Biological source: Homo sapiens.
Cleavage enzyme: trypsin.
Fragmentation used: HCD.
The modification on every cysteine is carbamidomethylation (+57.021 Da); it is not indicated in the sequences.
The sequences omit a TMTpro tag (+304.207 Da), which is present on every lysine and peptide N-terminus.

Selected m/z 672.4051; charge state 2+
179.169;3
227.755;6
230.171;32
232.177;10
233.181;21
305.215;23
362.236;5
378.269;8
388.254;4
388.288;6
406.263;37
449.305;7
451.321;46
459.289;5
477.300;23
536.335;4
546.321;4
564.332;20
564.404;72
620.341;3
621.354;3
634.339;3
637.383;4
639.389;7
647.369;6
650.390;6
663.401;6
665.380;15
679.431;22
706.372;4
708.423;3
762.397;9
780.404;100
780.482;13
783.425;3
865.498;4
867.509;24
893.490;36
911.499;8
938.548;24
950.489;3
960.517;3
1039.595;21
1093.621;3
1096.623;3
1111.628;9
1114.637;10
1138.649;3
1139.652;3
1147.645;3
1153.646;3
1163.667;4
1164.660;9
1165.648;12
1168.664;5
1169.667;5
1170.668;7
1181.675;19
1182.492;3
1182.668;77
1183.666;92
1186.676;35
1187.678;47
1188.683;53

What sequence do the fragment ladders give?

Precursor neutral mass is 1342.796 Da (m/z 672.4051, charge state 2+).

Stepping through the y ions from the C-terminus, beginning from water plus a proton (19.018):
y1 451.321: +432.303 = K(+304.21)
y2 564.404: +113.083 = L/I
y3 679.431: +115.027 = D
y4 780.482: +101.051 = T
y5 867.509: +87.027 = S
y6 938.548: +71.039 = A
Final y -> MH+: 405.25 = T with the terminal +304.21

b ladder, starting at 1.007 for a proton, read from the N-terminus:
b1 406.263: +405.256 = T with the terminal +304.21
b2 477.300: +71.037 = A
b3 564.332: +87.032 = S
b4 665.380: +101.048 = T
b5 780.404: +115.024 = D
b6 893.490: +113.086 = L/I
From the last b ion up to MH+ less water: 432.30 = K(+304.21)

Matched to TASTDLK, 1342.795 Da calc. The steps do not tell L from I, so the letters chosen there are not shown by the ladders.

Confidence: 0.99
Peaks accounted for:
305.215  intact tag
378.269  a1
406.263  b1
449.305  a2
451.321  y1
459.289  b2-18
477.300  b2
536.335  a3
546.321  b3-18
564.332  b3
564.404  y2
637.383  a4
647.369  b4-18
663.401  precursor-18^2
665.380  b4
679.431  y3
762.397  b5-18
780.404  b5
780.482  y4
865.498  a6
867.509  y5
893.490  b6
938.548  y6